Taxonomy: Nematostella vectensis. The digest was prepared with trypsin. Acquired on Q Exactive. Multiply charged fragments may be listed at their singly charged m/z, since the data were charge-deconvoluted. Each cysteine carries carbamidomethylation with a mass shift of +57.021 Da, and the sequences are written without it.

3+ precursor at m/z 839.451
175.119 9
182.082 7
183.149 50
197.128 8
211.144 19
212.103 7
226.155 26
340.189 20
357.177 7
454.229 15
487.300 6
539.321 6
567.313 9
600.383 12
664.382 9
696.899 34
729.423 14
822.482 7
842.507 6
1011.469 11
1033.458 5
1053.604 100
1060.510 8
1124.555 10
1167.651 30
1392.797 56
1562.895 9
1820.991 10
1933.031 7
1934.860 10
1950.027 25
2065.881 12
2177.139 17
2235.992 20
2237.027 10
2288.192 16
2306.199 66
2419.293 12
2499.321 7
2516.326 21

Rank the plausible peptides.
1) PIENLEEEGLPKNPNLELAQLR, very strong

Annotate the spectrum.
175.119 = y1 | 183.149 = a2 | 211.144 = b2 | 212.103 = internal-NP | 226.155 = internal-PK | 340.189 = b3 | 357.177 = internal-IEN | 454.229 = b4 | 487.300 = y4 | 539.321 = a5 | 567.313 = b5 | 600.383 = y5 | 664.382 = internal-PKNPNL | 696.899 = y12^2+ | 729.423 = y6 | 842.507 = y7 | 1011.469 = b9 | 1053.604 = y9 | 1124.555 = b10 | 1167.651 = y10 | 1392.797 = y12 | 1562.895 = y14 | 1820.991 = y16 | 1933.031 = y17-17 | 1950.027 = y17 | 2177.139 = y19 | 2288.192 = y20-18 | 2306.199 = y20 | 2419.293 = y21 | 2516.326 = p